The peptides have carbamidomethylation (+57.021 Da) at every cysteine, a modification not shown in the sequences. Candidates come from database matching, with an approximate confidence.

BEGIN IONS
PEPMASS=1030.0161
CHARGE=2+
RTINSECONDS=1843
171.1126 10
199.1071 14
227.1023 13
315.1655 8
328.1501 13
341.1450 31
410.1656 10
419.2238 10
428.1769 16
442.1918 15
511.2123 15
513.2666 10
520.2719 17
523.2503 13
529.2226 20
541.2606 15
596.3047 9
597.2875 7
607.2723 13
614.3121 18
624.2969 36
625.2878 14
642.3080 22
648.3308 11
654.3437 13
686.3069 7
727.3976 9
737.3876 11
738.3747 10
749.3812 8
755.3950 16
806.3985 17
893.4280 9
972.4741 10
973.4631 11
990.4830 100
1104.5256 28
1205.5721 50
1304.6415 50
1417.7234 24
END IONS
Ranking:
  TPENSLIVTNPSGTQTNSAK | 99%
Formula: C85H143N25O34; Calculated mass: 2058.0229 Da; Backbone bonds with an ion: 15 of 19; Measured neutral mass: 2058.018 Da; Residues the ladder does not order: T1-P2, N17-K20
What each peak is: 990.4830: y10, 1205.5721: y12, 1304.6415: y13, 624.2969: b6-H2O, 341.1450: int(PEN), 1104.5256: y11, 1417.7234: y14, 642.3080: b6, 529.2226: b5, 614.3121: a6, 520.2719: y5, 806.3985: y8, 755.3950: b7, 428.1769: int(PENS), 511.2123: b5-H2O, 442.1918: b4, 541.2606: int(PENSL), 199.1071: b2, 625.2878: b6-NH3, 654.3437: int(PENSLI), 328.1501: b3, 227.1023: int(PE), 648.3308: y6, 737.3876: b7-H2O, 973.4631: y10-NH3, 171.1126: a2, 972.4741: y10-H2O, 419.2238: y4, 893.4280: y9, 727.3976: a7, 315.1655: int(NSL), 749.3812: y7

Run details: Sample conditions: run type: standard. These are HCD spectra. The sample consists of synthetic peptides.